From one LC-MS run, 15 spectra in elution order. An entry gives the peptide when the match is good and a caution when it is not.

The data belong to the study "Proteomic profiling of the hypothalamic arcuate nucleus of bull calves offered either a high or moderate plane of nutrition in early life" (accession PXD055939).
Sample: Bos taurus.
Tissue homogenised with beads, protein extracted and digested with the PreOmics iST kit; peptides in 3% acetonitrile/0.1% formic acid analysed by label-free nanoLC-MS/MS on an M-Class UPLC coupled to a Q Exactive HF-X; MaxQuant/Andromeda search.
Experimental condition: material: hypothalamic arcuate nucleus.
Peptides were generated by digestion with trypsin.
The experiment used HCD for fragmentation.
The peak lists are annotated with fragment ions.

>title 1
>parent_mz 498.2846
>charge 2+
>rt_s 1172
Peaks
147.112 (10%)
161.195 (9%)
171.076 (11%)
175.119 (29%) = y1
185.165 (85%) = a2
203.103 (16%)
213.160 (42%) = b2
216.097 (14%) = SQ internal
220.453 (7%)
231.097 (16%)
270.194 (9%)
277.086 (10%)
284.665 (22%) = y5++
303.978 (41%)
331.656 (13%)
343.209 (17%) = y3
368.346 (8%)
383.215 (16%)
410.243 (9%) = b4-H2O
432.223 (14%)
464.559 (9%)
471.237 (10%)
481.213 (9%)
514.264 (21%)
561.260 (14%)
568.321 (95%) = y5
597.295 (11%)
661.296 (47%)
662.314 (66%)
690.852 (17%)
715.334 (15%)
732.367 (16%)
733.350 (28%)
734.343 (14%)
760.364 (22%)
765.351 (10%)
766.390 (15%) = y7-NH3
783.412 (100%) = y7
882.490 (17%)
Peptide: IVSQPQPAR - moderate, 80% or something else - very weak, 20%

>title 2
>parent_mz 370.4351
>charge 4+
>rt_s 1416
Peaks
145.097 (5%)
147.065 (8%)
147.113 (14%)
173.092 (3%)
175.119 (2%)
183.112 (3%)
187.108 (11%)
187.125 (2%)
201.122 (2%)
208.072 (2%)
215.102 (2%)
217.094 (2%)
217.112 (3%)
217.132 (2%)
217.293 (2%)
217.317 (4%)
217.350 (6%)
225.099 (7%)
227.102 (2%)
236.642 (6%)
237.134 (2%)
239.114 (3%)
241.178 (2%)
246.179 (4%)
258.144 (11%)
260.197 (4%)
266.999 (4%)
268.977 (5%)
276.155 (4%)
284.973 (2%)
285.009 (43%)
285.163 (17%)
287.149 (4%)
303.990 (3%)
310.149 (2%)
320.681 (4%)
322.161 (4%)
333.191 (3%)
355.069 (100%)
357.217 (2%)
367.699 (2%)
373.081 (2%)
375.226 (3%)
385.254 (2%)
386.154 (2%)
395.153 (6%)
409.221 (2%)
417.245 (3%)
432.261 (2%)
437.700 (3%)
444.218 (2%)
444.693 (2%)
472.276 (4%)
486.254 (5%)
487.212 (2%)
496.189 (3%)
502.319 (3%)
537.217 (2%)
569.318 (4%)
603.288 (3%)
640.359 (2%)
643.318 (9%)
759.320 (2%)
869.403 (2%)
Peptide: no peptide assigned

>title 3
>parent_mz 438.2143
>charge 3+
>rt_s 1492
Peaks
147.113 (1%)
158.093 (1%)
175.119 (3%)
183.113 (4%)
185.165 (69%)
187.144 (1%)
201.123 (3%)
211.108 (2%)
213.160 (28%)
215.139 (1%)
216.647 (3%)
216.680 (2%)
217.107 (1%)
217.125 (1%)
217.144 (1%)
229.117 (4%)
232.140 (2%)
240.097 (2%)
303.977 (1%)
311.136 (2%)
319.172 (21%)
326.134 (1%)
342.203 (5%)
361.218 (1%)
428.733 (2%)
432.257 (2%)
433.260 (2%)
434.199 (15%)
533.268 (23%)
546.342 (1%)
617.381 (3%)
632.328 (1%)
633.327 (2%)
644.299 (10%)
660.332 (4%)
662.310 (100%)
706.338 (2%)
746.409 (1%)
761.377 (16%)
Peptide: unassigned

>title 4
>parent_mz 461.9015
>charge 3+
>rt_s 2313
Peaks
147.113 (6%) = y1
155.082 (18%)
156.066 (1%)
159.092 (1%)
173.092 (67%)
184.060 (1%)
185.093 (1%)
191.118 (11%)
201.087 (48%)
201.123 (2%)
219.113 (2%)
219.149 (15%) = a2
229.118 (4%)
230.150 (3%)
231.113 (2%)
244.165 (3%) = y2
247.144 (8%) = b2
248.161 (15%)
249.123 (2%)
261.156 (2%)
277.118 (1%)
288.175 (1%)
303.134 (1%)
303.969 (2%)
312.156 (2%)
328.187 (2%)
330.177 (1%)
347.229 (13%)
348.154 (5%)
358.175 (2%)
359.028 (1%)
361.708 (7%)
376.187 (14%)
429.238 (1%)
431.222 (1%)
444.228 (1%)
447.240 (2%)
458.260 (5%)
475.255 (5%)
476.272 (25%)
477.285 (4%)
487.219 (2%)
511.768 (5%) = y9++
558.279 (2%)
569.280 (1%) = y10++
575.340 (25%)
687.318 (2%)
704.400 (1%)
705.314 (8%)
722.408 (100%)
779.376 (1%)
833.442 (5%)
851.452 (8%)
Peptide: FVDPSQDHTLPK - weak, 40% or something else - weak, 60%

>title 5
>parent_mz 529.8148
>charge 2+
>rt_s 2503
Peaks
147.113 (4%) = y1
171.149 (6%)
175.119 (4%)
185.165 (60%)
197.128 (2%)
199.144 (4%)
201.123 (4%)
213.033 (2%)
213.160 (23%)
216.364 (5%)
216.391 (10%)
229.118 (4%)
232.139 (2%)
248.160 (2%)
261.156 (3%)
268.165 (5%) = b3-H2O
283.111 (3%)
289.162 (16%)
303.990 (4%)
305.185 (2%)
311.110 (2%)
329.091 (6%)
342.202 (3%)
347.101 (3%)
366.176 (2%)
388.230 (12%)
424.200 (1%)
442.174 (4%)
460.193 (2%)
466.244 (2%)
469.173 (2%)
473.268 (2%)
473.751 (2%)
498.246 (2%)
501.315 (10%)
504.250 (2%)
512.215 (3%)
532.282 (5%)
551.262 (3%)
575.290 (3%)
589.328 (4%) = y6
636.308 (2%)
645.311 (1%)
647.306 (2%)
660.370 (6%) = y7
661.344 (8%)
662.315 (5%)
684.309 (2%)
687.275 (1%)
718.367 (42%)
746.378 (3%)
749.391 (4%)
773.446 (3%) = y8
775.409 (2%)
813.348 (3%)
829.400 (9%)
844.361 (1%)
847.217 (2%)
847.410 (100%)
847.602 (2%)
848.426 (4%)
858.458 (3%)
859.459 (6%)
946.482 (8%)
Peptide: ATILAGTANVK - weak, 55% or something else - weak, 45%

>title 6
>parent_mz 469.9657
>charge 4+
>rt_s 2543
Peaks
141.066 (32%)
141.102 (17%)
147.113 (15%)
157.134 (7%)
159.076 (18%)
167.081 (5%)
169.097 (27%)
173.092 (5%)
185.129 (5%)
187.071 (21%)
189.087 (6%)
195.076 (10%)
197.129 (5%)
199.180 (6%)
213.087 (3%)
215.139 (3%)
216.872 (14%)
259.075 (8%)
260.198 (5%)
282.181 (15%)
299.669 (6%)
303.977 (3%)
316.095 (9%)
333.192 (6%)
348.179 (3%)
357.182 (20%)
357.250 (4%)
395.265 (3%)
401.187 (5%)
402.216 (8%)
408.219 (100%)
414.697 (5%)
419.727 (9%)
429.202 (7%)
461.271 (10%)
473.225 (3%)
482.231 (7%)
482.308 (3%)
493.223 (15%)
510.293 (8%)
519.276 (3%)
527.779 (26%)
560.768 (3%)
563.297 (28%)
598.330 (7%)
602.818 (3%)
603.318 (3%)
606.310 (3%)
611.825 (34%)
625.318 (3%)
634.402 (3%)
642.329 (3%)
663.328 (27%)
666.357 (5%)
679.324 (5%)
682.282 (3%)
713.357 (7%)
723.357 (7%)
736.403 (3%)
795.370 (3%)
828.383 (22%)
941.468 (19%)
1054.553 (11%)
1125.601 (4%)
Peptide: not identified

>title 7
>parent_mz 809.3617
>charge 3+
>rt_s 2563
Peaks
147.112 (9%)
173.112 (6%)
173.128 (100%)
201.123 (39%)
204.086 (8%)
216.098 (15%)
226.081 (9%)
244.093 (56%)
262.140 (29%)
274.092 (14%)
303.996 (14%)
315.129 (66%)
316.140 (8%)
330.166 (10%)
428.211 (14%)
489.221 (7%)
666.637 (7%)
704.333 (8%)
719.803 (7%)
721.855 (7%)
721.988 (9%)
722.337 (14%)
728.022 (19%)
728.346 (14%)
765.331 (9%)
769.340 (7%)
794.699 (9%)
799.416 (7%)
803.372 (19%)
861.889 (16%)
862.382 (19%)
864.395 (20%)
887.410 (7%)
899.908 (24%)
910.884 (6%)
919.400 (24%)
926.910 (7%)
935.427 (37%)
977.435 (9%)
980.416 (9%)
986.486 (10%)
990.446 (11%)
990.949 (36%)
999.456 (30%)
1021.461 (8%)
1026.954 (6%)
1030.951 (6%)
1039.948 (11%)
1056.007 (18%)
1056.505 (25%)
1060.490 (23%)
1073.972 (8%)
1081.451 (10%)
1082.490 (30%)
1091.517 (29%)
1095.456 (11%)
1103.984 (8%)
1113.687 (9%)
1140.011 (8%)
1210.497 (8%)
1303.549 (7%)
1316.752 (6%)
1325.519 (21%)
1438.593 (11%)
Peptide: none found

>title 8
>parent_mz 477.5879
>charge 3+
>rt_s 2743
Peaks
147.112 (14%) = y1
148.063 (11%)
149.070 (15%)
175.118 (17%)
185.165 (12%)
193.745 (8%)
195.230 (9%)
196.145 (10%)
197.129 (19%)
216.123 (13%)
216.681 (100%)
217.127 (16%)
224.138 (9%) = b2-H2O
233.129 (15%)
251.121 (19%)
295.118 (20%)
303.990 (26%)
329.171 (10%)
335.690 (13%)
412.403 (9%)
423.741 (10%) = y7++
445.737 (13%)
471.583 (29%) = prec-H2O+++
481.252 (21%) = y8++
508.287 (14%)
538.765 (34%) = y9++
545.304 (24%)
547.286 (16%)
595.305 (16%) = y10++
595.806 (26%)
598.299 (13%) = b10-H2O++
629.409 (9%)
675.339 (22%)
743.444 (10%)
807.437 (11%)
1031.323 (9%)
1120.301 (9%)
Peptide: QLLDDEERLTAK - strong, 90%
PTMs: none
Species: Bos taurus
Order not shown by the fragments: Q1-L2, E6-A11

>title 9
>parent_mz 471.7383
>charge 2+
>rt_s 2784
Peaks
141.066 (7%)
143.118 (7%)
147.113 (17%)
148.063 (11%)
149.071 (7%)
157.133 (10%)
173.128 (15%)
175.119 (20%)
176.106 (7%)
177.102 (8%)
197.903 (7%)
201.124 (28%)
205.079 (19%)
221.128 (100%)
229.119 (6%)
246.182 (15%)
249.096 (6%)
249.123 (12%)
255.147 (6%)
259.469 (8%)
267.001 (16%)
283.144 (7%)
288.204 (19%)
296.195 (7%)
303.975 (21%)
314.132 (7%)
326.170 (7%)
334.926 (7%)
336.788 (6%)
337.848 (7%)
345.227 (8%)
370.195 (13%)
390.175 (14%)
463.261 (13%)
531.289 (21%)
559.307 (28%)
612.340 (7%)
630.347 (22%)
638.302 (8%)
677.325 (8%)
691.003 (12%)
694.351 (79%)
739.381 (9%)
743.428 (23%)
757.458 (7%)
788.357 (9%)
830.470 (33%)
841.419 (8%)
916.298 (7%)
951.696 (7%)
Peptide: not identified

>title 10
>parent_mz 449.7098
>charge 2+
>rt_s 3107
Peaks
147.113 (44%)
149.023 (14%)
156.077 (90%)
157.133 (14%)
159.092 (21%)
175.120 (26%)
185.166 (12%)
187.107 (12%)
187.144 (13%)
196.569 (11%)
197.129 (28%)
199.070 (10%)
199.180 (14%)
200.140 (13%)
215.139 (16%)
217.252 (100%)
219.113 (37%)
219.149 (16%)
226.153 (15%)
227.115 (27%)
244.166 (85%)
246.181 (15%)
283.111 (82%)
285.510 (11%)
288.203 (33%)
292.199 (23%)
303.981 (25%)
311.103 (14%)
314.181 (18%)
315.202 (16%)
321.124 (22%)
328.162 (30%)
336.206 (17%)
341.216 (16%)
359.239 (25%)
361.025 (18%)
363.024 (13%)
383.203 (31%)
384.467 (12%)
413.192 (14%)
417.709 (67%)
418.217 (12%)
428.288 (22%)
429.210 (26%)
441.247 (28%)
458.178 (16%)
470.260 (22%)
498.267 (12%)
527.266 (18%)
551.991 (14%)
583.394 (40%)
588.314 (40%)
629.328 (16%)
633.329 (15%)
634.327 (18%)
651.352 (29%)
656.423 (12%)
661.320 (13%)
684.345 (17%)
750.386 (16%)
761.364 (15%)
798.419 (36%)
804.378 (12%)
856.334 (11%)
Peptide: no reliable match

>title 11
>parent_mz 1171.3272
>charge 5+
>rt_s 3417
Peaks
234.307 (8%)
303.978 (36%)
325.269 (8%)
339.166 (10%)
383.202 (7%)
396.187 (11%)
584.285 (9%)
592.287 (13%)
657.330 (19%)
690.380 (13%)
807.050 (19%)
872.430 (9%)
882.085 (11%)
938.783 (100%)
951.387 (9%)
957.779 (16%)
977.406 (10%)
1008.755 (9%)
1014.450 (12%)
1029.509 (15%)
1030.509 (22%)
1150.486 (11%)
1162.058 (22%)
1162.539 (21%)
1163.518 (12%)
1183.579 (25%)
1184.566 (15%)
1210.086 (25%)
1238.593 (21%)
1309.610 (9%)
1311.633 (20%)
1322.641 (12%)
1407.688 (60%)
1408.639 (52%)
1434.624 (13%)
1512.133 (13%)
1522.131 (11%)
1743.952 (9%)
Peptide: unidentified

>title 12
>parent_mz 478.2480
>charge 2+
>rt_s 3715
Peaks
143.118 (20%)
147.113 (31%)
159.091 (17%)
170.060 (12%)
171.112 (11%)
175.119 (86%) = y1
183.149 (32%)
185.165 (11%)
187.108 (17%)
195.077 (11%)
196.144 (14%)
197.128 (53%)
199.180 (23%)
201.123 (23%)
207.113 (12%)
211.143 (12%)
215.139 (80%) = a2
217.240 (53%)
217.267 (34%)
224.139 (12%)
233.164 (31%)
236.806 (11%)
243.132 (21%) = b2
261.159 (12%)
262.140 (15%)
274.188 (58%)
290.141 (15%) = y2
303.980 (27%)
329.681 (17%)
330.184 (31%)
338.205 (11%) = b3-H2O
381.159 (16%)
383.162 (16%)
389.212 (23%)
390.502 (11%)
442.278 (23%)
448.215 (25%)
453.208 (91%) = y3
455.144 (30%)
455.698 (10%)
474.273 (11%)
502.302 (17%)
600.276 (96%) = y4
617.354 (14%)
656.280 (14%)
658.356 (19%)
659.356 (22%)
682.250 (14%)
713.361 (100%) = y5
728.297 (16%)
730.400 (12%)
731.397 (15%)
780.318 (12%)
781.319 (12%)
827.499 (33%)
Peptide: EILFYDR - moderate, 80% or something else - very weak, 20%

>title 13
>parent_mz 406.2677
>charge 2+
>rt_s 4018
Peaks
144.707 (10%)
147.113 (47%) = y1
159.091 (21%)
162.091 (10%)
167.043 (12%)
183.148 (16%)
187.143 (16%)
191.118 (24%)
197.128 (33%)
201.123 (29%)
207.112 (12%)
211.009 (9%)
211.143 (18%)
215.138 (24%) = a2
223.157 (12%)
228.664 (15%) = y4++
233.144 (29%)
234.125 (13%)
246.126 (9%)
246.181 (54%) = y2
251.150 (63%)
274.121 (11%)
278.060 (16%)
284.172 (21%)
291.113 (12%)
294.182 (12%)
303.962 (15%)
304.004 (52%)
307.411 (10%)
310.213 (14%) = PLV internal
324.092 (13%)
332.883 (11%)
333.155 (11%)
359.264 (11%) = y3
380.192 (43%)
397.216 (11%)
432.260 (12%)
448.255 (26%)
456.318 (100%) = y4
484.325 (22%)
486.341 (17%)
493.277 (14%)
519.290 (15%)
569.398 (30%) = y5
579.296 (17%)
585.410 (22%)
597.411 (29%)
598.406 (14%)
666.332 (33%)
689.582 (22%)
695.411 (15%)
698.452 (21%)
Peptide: EILPLVK - weak, 40% or ELLPIVK - weak, 40% or something else - very weak, 20%

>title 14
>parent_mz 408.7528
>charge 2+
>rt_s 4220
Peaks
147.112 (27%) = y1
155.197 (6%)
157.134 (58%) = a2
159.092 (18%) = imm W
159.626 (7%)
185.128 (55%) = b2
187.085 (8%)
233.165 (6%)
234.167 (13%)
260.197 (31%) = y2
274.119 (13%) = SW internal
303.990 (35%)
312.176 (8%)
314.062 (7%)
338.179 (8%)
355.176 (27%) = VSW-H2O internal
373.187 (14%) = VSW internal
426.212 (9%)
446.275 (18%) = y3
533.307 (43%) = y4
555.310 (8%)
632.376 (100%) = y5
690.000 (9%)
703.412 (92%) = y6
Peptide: LAVSWLK - strong, 95%
PTMs: none
Species: Bos taurus
Order not shown by the fragments: none

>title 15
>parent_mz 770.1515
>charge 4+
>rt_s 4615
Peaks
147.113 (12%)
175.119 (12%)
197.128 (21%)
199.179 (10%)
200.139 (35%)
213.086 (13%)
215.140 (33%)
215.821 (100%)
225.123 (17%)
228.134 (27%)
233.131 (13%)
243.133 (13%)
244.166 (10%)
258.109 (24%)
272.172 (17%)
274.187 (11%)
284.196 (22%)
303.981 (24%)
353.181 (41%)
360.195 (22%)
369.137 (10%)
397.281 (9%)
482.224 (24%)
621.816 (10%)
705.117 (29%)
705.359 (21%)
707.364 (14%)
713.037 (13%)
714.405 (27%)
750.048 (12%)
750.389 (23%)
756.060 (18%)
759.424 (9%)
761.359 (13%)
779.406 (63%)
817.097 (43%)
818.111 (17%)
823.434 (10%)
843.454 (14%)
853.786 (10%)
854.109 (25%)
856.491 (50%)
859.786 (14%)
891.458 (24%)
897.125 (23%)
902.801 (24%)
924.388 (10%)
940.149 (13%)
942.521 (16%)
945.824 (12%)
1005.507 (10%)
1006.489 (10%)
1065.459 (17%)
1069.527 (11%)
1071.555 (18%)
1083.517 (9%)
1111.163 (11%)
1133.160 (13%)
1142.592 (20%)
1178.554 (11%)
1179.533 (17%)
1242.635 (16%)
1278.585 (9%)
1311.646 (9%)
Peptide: unassigned